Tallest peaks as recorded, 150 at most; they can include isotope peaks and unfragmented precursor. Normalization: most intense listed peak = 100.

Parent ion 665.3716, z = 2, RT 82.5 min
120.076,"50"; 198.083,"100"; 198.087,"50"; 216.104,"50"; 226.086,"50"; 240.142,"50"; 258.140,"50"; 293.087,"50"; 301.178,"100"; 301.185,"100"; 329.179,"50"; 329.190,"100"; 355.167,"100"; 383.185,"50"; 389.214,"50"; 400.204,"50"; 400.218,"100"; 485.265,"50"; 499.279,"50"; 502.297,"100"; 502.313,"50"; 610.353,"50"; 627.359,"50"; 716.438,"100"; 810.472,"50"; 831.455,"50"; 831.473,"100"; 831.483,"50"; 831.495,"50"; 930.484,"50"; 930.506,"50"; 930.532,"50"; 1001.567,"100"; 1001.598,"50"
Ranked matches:
#1 (carb)-TAIAVDTILNQK, probability 0.90
Mods: carbamylation on the N-terminus
Formula: C57H100N16O20
Theoretical neutral mass: 1328.7300 Da
Precursor mass error: -1.0 ppm
Share of listed intensity explained: 41%
Cleavages seen: 6 of 11
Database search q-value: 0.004
Source protein: ATP synthase subunit alpha, chloroplastic (atpA, P26526)
Protein positions: 177-188
Species: Chlamydomonas reinhardtii
Residues whose order the peaks leave open: T1-I3, T7-I8, N10-K12
Ions assigned: b2-18 at 198.087; y2-17 at 258.140; a3 at 301.185; b3 at 329.179; y3 at 389.214; b4 at 400.218; y4-17 at 485.265; b5 at 499.279; y4 at 502.297; y6 at 716.438; y7 at 831.455; y8 at 930.532; y9 at 1001.567

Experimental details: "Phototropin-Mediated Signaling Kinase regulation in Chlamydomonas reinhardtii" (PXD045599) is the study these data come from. Taxonomy: Chlamydomonas reinhardtii. For digestion, trypsin was used. Run on TripleTOF 5600.